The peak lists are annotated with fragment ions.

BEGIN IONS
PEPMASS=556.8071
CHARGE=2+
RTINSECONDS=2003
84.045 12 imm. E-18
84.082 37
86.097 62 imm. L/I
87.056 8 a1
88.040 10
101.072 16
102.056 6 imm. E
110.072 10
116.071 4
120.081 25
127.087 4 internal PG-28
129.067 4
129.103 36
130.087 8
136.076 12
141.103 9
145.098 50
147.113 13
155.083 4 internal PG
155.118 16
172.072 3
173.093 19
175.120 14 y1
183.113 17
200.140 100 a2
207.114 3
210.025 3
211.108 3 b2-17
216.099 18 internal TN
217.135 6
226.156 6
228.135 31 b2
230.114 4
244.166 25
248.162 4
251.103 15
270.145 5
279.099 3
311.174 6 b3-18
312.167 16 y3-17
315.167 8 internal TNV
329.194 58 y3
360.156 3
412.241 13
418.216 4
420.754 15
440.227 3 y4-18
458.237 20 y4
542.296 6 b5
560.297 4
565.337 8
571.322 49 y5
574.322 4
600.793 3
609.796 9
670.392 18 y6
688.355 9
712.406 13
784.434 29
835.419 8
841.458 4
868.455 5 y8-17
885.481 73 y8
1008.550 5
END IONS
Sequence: NITNVIEPGR - 0.99
Calculated monoisotopic mass: 1111.5986 Da | Intensity explained: 51% | Bonds covered: 6 of 9 | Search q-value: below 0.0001 | Organism: Gibberella zeae | Stretches of unproven order: N1-I2, T3-N4, P8-G9

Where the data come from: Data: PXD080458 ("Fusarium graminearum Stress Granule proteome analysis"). Sample: Fusarium graminearum. Conditions of this sample: extract: stress granule-enriched fraction. Protein digestion was performed with trypsin. Instrument | Q Exactive.